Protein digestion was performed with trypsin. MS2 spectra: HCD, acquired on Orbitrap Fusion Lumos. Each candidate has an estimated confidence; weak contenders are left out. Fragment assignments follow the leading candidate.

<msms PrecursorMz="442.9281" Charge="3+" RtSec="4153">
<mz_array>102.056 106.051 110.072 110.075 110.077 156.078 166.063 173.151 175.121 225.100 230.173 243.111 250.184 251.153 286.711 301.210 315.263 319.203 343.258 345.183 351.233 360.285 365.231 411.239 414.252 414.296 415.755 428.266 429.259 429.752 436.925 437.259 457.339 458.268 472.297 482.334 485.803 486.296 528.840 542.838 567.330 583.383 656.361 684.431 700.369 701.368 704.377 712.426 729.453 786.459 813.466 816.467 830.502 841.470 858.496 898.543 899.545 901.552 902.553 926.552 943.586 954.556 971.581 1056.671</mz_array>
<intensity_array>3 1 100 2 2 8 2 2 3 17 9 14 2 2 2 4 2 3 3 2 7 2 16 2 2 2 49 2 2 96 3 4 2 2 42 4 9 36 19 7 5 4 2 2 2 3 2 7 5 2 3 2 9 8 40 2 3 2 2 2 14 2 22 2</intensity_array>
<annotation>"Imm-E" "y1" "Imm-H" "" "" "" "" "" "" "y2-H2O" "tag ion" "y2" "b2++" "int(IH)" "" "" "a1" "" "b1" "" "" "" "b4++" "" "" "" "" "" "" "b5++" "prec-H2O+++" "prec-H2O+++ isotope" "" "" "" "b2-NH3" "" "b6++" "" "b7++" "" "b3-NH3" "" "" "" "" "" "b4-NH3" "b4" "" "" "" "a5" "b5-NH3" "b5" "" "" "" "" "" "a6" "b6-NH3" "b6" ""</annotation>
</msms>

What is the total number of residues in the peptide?
Its length is 9 residues.

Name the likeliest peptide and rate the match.
(tmt)-IRTEELIHS
Est. probability: 99%